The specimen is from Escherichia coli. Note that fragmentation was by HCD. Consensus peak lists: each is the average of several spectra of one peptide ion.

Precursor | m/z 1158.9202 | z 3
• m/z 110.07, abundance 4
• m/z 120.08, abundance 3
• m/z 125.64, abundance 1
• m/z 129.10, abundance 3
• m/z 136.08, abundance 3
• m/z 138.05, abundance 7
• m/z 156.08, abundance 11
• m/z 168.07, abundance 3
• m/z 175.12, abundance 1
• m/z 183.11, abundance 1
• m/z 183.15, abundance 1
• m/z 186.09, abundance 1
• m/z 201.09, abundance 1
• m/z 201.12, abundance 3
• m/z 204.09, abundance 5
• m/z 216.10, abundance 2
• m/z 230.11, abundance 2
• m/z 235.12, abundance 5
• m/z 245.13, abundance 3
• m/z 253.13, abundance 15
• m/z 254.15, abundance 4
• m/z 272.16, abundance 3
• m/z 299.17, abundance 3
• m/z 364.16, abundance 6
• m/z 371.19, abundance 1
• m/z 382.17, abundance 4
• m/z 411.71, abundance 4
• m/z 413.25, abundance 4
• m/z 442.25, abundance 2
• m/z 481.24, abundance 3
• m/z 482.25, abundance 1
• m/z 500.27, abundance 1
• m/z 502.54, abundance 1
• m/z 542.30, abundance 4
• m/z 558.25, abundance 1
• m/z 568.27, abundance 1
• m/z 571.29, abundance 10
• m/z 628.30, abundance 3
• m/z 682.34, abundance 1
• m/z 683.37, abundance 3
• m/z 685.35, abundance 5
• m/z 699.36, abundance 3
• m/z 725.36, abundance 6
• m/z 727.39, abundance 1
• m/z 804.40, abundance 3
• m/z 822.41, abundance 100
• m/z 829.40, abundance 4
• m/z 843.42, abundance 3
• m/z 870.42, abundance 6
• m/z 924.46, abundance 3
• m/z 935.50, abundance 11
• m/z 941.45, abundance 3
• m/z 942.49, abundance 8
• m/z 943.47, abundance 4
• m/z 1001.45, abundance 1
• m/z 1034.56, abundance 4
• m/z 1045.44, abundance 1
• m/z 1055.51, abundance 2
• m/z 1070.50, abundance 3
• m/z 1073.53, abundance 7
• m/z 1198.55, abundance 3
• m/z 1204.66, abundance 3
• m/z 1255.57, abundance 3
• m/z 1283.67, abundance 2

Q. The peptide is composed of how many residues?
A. Residues: 33.

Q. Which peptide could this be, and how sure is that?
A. ISAIDAQSGVMPITENSLDAEQGLVIPPFVEPH
Confidence: near certain, 99%
Other possibilities: none in contention

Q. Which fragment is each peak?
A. 110.07 [imm H], 120.08 [imm F], 156.08 [y1+], 183.11 [b2-H2O+], 186.09 [int(QG)], 201.09 [int(AE)], 201.12 [b2+], 216.10 [int(QS)], 235.12 [y2-H2O+], 245.13 [int(PF)], 253.13 [y2+], 254.15 [b3-H2O+], 272.16 [b3+], 299.17 [int(QGL)], 364.16 [y3-H2O+], 371.19 [int(AIDA)], 382.17 [y3+], 411.71 [y7++], 481.24 [y4+], 482.25 [b5-H2O+], 500.27 [b5+], 628.30 [y5+], 682.34 [b7-NH3+], 699.36 [b7+], 725.36 [y6+], 804.40 [y7-H2O+], 822.41 [y7+], 843.42 [b9+], 935.50 [y8+], 942.49 [b10+], 1034.56 [y9+], 1055.51 [b11-H2O+], 1073.53 [b11+], 1283.67 [b13+]

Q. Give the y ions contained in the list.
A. y1, y2, y3, y4, y5, y6, y7, y8 and y9.